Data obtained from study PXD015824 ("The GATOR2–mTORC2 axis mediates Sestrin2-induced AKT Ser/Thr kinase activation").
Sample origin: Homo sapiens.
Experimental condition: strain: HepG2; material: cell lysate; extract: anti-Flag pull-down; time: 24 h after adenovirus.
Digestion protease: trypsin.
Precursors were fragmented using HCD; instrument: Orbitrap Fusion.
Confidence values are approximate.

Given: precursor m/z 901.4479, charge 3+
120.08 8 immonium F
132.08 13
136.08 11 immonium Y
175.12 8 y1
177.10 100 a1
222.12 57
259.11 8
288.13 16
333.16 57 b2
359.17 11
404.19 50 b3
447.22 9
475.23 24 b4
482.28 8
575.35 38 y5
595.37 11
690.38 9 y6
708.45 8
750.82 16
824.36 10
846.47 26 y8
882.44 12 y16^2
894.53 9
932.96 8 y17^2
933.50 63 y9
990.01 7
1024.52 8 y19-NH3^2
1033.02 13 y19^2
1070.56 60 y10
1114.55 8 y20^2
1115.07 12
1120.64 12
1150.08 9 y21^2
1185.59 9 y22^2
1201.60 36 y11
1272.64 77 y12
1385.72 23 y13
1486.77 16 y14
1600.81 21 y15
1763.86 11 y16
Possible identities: {"(cam)-FQAAYSLTYNTIAMHSGVDTSVLR": "favoured"}
Precursor neutral mass: 2701.322 Da